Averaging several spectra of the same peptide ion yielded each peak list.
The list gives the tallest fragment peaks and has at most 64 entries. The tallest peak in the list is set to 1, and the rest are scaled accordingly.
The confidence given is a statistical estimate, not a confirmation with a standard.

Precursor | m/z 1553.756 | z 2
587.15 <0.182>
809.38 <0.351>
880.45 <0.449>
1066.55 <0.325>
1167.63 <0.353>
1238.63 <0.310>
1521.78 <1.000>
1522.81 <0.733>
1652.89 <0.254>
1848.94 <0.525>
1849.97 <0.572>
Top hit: EQEEAAAASEELPVMPWATSVASGYTLLR, 0.90
Elemental formula: C136H212N34O47S
Calculated mass: 3105.4965 Da
Bonds covered: 9 of 28
Species: Zea mays
Fragment annotation:
ion	m/z
b(5)	587.15
y(7)	809.38
y(8)	880.45
y(10)	1066.55
y(11)	1167.63
y(12)	1238.63
y(14)	1521.78
y(14)+i	1522.81
y(15)	1652.89
y(17)	1848.94
y(17)+i	1849.97

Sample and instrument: Sample source (organism): Zea mays. Precursors were fragmented using HCD. MS2 resolution: low (0.5 m/z tolerance).